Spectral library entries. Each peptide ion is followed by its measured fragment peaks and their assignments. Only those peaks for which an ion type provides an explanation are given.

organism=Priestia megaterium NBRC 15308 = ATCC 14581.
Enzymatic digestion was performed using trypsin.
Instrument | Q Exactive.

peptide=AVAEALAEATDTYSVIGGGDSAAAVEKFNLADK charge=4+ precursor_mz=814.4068
242.150 15 b3+
262.141 25 y2+
272.124 43 AEA internal
287.098 18 GGGD internal
300.152 10 VAE internal
333.176 20 y3+
371.192 13 b4+
385.207 10 AEAL internal
442.232 15 b5+
446.258 10 y4+
555.313 38 b6+
560.306 18 y5+
626.354 20 b7+
689.364 19 y6-H2O+
707.375 35 y6+
755.393 21 b8+
825.414 100 y17++
835.466 34 y7+
946.494 14 y8-H2O+
964.508 54 y8+
1063.576 56 y9+
1134.617 60 y10+
1205.657 43 y11+
1276.689 11 y12+
1363.720 31 y13+
1535.772 16 y15+
1592.791 45 y16+
1627.809 42 prec++
1762.895 63 y18+
Confidence: 0.99

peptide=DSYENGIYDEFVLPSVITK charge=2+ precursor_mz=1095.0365
167.081 14 PS-H2O internal
172.072 6 NG internal
185.092 8 PS internal
223.108 8 SY-CO internal
230.150 4 y2-H2O+
245.077 5 DE internal
248.161 16 y2+
251.103 5 SY internal
266.149 32 PSV-H2O internal
284.159 41 PSV internal
293.112 15 YE internal
301.115 4 ENG internal
348.117 10 b3-H2O+
361.245 23 y3+
366.130 5 b3+
376.187 4 EFV internal
397.244 24 VLPS internal
460.311 4 y4+
477.160 4 b4-H2O+
491.211 5 DEFV internal
626.387 8 y6-H2O+
644.397 100 y6+
649.212 11 b6-NH3+
757.482 38 y7+
856.551 10 y8+
1003.616 6 y9+
1247.676 6 y11+
1410.745 11 y12+
Confidence: 0.99

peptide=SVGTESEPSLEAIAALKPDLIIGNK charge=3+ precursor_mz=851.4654
185.092 11 PS internal
187.108 35 b2+
199.071 14 ES-H2O internal
213.087 12 PD internal
217.082 10 ES internal
226.119 10 b3-H2O+
243.133 10 LE internal
244.129 12 b3+
261.156 11 y2+
280.165 20 PSL-H2O internal
298.175 11 PSL internal
314.169 10 LEA internal
318.177 32 y3+
326.169 24 PDL internal
427.216 32 EPSL internal
431.261 37 y4+
439.256 21 PDLI internal
498.255 34 PSLEA internal
552.340 11 PDLII internal
611.339 17 PSLEAI internal
657.429 32 y6+
869.508 100 y8+
997.603 35 y9+
1110.689 30 y10+
1181.726 36 y11+
1252.763 54 y12+
1365.850 18 y13+
1436.887 14 y14+
1565.922 9 y15+
1863.093 55 y18+
Confidence: 0.99

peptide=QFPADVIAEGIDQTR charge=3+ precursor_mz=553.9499
120.081 91 imm F
158.092 16 y1-NH3+
173.091 11 AE-CO internal
175.119 56 y1+
185.128 9 IA internal
201.086 23 AE internal
248.139 12 a2+
276.166 17 y2+
284.124 85 PAD internal
383.191 24 PADV internal
386.212 10 y3-H2O+
404.225 71 y3+
519.251 61 y4+
541.239 37 b5-H2O+
542.230 21 b5-NH3+
632.326 14 y5+
640.308 19 b6-H2O+
658.318 47 b6+
689.356 100 y6+
800.380 18 y7-H2O+
818.388 14 y7+
889.432 19 y8+
Confidence: 0.99